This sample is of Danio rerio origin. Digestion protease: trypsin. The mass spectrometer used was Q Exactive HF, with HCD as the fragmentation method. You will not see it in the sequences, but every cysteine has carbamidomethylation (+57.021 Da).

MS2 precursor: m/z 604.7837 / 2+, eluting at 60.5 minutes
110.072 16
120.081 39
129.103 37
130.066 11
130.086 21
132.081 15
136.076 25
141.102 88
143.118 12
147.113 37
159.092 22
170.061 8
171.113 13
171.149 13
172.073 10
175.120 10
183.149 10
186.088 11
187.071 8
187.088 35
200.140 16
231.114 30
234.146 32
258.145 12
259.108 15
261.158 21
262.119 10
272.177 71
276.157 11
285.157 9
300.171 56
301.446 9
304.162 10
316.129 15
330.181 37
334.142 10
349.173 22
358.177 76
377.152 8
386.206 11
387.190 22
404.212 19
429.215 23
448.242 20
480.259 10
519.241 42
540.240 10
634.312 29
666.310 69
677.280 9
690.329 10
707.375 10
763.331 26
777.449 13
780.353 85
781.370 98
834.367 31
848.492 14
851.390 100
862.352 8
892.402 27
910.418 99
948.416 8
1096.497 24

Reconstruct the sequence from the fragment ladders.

The precursor appears at m/z 604.7837 with charge 2+; its neutral mass is 1207.553 Da.

In the y series, reading runs from the C-terminus and begins at water plus a proton (19.018):
y1 147.113: +128.095 = K
y2 276.157: +129.044 = E
y3 404.212: +128.055 = Q
y4 519.241: +115.029 = D
y5 666.310: +147.069 = F
y6 780.353: +114.043 = N
y7 851.390: +71.037 = A
From the last y ion to the whole peptide (MH+): 357.17 = a stretch of undetermined residues

b fragments, read from the N-terminus, starting with one proton (1.007):
b2 259.108: +258.101 = possibly E + E
b3 358.177: +99.069 = V
b4 429.215: +71.038 = A
b6 690.329: +261.114 = tentatively F + N, order unknown

Together the steps give [258.101]VANFDQEK, with each open stretch written as its mass.

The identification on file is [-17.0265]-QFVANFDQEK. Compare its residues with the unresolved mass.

[-17.0265]-QF weighs 258.100, for the gap of 258.101.
Total: 1207.551 Da calculated, 1207.553 Da from the precursor.

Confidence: 99%
Ion assignments: 120.081 -> imm. F, 129.103 -> y1-H2O+, 130.086 -> y1-NH3+, 143.118 -> internal VA-CO, 147.113 -> y1+, 171.113 -> internal VA, 186.088 -> internal AN, 231.114 -> a2+, 258.145 -> y2-H2O+, 259.108 -> b2+, 262.119 -> internal NF, 276.157 -> y2+, 285.157 -> internal VAN, 330.181 -> a3+, 358.177 -> b3+, 386.206 -> y3-H2O+, 387.190 -> y3-NH3+, 404.212 -> y3+, 429.215 -> b4+, 519.241 -> y4+, 666.310 -> y5+, 690.329 -> b6+, 763.331 -> y6-NH3+, 780.353 -> y6+, 834.367 -> y7-NH3+, 851.390 -> y7+
Another precursor seems to contribute: LWEFGEVDSK [z=2] - 234.146 -> y2+, 300.171 -> b2+, 349.173 -> y3+, 448.242 -> y4+, 781.370 -> y7+, 910.418 -> y8+, 1096.497 -> y9+